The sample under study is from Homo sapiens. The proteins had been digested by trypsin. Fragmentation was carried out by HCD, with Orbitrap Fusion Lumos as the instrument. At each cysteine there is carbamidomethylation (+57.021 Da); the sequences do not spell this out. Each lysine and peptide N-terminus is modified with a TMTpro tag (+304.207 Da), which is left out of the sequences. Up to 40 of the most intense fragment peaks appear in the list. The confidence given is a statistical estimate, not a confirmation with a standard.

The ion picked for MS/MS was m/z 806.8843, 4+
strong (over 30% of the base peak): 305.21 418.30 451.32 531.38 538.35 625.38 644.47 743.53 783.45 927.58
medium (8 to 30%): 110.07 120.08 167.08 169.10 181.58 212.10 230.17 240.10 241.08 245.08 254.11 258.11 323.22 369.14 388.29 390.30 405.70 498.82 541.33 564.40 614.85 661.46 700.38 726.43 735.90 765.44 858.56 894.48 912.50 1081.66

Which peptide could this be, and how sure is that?
ILLVDS(+79.97)PGM(+15.99)GNADDEQQEEGTSSK
How sure: 99%

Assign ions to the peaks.
240.10,int. EQ-H2O
245.08,int. DE
258.11,int. EQ
305.21,tag ion
390.30,a1
418.30,b1
451.32,y1
531.38,b2
538.35,y2
625.38,y3
644.47,b3
726.43,y4
743.53,b4
765.44,y5-H2O
783.45,y5
858.56,b5
894.48,y6-H2O
912.50,y6
927.58,b6-H3PO4
1081.66,b8-H3PO4

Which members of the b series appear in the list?
b1, b2, b3, b4 and b5.

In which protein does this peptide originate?
General transcription factor 3C polypeptide 4 (GTF3C4, Q9UKN8), residues 606 to 629.

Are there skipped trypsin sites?
Count: 0.

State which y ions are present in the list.
y1, y2, y3, y4, y5 and y6.